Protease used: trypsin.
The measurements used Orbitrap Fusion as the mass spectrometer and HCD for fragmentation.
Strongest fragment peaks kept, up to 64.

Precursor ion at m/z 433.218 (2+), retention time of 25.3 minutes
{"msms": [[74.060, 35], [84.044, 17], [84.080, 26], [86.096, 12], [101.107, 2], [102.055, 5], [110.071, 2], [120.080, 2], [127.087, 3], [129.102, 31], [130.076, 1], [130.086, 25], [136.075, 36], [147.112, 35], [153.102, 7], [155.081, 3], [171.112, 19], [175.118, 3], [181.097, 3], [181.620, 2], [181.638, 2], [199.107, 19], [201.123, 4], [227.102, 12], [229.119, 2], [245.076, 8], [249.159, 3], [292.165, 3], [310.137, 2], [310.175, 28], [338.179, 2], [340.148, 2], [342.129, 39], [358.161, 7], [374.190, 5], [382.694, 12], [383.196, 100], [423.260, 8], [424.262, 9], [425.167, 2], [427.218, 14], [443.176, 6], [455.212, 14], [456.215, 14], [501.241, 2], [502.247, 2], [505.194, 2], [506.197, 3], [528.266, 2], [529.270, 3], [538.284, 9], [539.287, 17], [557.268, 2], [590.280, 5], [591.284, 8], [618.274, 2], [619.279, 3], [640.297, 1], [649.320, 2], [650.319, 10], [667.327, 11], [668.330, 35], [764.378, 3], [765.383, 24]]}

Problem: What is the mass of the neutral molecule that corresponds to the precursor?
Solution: A neutral mass of 864.421 Da follows from (m/z − 1.00728) × 2.

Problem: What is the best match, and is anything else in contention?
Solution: TPEDIYK - firm, 99%

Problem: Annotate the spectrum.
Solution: y1 +K at 147.112, y2 +Y at 310.175, y3 +I at 423.260, y4 +D at 538.284, y5 +E at 667.327, y6 +P at 764.378, y6^2 at 382.694, b2 +TP at 199.107, b4 +ED at 443.176, y1-H2O at 129.102, y1-NH3 at 130.086, y2-H2O at 292.165, y5-H2O at 649.320, b2-H2O at 181.097, b3-H2O at 310.137, b4-H2O at 425.167, a1 at 74.060, a2 at 171.112, int(EDI-H2O) at 340.148, int(PED) at 342.129, int(EDI) at 358.161, int(PEDI) at 455.212, int(PEDIY) at 618.274, Imm-E-H2O at 84.044, Imm-K-NH3 at 84.080, Imm-L/I at 86.096, Imm-K at 101.107, Imm-E at 102.055, Imm-Y at 136.075